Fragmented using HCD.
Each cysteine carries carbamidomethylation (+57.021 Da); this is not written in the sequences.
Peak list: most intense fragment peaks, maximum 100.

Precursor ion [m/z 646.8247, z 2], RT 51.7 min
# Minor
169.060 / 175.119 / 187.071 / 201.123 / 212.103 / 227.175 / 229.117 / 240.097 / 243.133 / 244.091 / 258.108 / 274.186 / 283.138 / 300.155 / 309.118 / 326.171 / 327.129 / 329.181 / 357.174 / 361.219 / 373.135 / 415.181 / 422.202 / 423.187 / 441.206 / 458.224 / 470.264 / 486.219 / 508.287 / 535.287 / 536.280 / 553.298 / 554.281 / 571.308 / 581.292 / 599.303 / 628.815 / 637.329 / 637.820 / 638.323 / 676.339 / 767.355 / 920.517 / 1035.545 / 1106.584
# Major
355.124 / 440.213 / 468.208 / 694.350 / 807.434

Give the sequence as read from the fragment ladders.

A precursor at m/z 646.8247 with charge 2+ means a neutral mass of 1291.635 Da.

y series from the C-terminal end, starting value H2O + H+ (19.018):
y1 175.119: +156.101 = R
y2 274.186: +99.067 = V
y3 361.219: +87.033 = S
y4 508.287: +147.068 = F
y5 637.329: +129.042 = E
y6 694.350: +57.021 = G
y7 807.434: +113.084 = L/I
y8 920.517: +113.083 = L/I
y9 1035.545: +115.028 = D
y10 1106.584: +71.039 = A
Subtract the last y ion from the whole peptide (MH+): 186.06 = perhaps A + D, or E + G (order unknown)

Reading the b ions from the N-terminus, with a proton (1.007) as the start:
b 187.071: +186.064 = perhaps W, or A + D, or E + G (order unknown)
b 258.108: +71.037 = A
b 373.135: +115.027 = D
b 486.219: +113.084 = L/I
b 599.303: +113.084 = L/I

Sequence with mass gaps: [186.064]ADLLGEFSVR. L stands for leucine or isoleucine, which have the same mass.

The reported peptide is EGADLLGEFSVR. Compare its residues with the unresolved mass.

Gap 186.064 -> EG (186.064)
Peptide mass: 1291.641 Da (calculated).

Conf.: 99%
Explained peaks: 169.060 b2-H2O+, 175.119 y1+, 187.071 b2+, 201.123 int(DL-CO), 227.175 int(LL), 229.117 int(DL), 240.097 b3-H2O+, 244.091 int(GAD), 258.108 b3+, 274.186 y2+, 300.155 int(ADL), 355.124 b4-H2O+, 357.174 int(GADL), 361.219 y3+, 373.135 b4+, 458.224 a5+, 468.208 b5-H2O+, 486.219 b5+, 508.287 y4+, 571.308 a6+, 581.292 b6-H2O+, 599.303 b6+, 637.329 y5+, 637.820 precursor-H2O++, 676.339 y6-H2O+, 694.350 y6+, 767.355 b8-H2O+, 807.434 y7+, 920.517 y8+, 1035.545 y9+, 1106.584 y10+